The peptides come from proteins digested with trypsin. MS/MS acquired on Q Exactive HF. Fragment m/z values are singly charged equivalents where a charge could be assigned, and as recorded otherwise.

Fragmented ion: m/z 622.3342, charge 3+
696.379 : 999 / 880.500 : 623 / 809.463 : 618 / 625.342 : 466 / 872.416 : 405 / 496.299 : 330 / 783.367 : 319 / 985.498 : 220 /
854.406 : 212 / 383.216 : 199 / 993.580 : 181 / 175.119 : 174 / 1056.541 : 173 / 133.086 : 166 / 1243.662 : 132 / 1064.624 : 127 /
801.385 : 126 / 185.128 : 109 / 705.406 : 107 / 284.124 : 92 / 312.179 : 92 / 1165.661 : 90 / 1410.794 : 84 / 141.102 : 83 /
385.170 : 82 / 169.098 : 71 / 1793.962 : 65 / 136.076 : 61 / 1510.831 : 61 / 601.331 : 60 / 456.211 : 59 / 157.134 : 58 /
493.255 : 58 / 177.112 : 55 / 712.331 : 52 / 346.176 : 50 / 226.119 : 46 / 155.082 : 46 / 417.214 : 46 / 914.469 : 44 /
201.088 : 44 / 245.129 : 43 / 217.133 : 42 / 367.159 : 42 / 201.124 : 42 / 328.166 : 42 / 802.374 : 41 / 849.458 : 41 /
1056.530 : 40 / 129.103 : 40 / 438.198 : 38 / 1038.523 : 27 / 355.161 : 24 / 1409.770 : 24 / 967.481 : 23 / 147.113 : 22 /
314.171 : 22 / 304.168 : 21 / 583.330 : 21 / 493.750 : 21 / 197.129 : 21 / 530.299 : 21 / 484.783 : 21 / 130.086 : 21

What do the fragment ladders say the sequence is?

At charge 3+, a precursor m/z of 622.3342 gives a neutral mass of 1863.981 Da.

For the y series, read from the C-terminus and start from water plus a proton (19.018):
y1 175.119: +156.101 = R
y2 312.179: +137.060 = H
y3 383.216: +71.037 = A
y4 496.299: +113.083 = L/I
y5 625.342: +129.043 = E
y6 696.379: +71.037 = A
y7 809.463: +113.084 = L/I
y8 880.500: +71.037 = A
y9 993.580: +113.080 = L/I
y10 1064.624: +71.044 = A
y11 1165.661: +101.037 = T
y(n) 1510.831: +345.170 = a gap, not read here
y(n) 1793.962: +283.131 = a gap consistent with P + W
Going from the last y ion to the whole peptide (MH+): 71.03 = A

Reading the b ions from the N-terminus, with a proton (1.007) as the start:
b2 169.098: +168.091 = a gap consistent with A + P
b3 226.119: +57.021 = G
b4 355.161: +129.042 = E
b5 456.211: +101.050 = T
b(n) 801.385: +345.174 = a gap, not read here
b(n) 872.416: +71.031 = A
b(n) 985.498: +113.082 = L/I
b(n) 1056.541: +71.043 = A

Across the two ladders, b 169.098 to the complement of y 1793.962: 97.06 = P
Across the two ladders, b 456.211 to the complement of y 1165.661: 244.12 = a gap consistent with F + P, or L/I + M

Sequence with mass gaps: APGET<244.12>TALALAELAHR. Any L could be I.

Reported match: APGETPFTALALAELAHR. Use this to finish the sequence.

PF weighs 244.121, for the gap of 244.12.
Calculated mass 1863.984 Da; observed 1863.981 Da.

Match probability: 99%
Assignments:
mz,ion
696.379,y6+
880.500,y8+
809.463,y7+
625.342,y5+
872.416,b9+
496.299,y4+
783.367,b8-H2O+
985.498,b10+
854.406,b9-H2O+
383.216,y3+
993.580,y9+
175.119,y1+
1056.541,b11+
1064.624,y10+
801.385,b8+
185.128,internal AL
705.406,y13++
284.124,internal PGE
312.179,y2+
1165.661,y11+
141.102,a2+
385.170,internal PGET
169.098,b2+
1793.962,y17+
1510.831,y14+
601.331,internal PFTALA
456.211,b5+
157.134,internal AL-CO
346.176,internal TPF
226.119,b3+
155.082,internal PG
417.214,internal PFTA
201.088,internal AE
245.129,internal PF
217.133,internal PF-CO
328.166,internal TPF-H2O
438.198,b5-H2O+
1038.523,b11-H2O+
355.161,b4+
967.481,b10-H2O+
314.171,internal LAE
304.168,y5-H2O++
583.330,y11++
530.299,internal PFTAL